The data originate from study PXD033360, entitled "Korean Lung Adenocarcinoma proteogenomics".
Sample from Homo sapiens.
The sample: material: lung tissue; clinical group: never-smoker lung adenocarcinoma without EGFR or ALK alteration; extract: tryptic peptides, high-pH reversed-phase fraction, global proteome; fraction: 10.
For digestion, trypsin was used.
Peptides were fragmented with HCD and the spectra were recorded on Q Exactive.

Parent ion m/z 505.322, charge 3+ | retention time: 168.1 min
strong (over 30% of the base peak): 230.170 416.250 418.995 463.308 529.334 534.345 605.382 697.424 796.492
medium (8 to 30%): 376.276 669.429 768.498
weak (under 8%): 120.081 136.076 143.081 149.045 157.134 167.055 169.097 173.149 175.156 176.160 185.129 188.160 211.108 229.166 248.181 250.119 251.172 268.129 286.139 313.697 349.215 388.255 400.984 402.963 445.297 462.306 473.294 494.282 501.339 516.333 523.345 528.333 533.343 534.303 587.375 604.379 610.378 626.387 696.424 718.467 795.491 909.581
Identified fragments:
* 143.081 = AA internal
* 157.134 = IA-CO internal
* 169.097 = PA internal
* 185.129 = IA internal
* 230.170 = whole tag
* 376.276 = y1
* 388.255 = a1
* 416.250 = b1
* 445.297 = y2-H2O
* 463.308 = y2
* 501.339 = a2
* 516.333 = y3-H2O
* 529.334 = b2
* 534.345 = y3
* 587.375 = y4-H2O
* 605.382 = y4
* 626.387 = b3
* 669.429 = a4
* 697.424 = b4
* 718.467 = y5
* 768.498 = a5
* 796.492 = b5
* 909.581 = b6
Putative peptide: [+229.1629]-WLPAVIAASK[+229.1629], 0.99
Modified residues: a TMT 6/10/11-plex tag on the N-terminus and a TMT 6/10/11-plex tag on K10
Matched intensity: 84%
Bond coverage: 9 of 9
From protein: Ubiquitin-like modifier-activating enzyme ATG7 (ATG7, O95352)
Residues: 482-491
Order not shown by the fragments: none